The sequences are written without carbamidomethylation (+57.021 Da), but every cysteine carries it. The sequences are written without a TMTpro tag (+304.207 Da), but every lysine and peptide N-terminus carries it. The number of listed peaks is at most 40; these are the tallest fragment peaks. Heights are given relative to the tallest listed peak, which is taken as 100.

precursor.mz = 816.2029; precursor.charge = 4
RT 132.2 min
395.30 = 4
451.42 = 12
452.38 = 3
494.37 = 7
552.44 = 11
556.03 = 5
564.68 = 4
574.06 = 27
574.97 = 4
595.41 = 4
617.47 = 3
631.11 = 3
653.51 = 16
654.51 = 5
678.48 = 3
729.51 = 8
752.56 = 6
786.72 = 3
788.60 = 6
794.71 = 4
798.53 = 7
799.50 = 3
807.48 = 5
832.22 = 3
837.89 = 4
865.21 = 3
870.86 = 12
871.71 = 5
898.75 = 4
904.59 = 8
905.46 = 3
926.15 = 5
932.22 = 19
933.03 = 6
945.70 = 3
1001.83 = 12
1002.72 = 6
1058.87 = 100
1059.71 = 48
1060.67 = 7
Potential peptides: {"EPLPPIQQHIWNMLNPPAEVTTK": "probable, 90%"}
Formula: C137[13C]14H239N33[15N]4O40S; Theoretical neutral mass: 3260.7877 Da; Precursor error: -1.6 ppm; Bonds covered: 6 of 22; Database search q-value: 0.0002; From protein: X-ray repair cross-complementing protein 5 (XRCC5, P13010); Species: Homo sapiens; Observed mass: 3260.782 Da
Interpreted peaks:
  1058.87 b15²⁺
  574.06 y8²⁺
  653.51 y3
  1001.83 b14²⁺
  451.42 y1
  552.44 y2
  752.56 y4
  654.51 y3 iso1
  452.38 y1 iso1

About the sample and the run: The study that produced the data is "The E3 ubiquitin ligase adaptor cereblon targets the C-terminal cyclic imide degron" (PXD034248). The sample was prepared from Homo sapiens. Protein digestion was performed with trypsin. Fragmented by CID. MS2 resolution: low (0.5 m/z tolerance).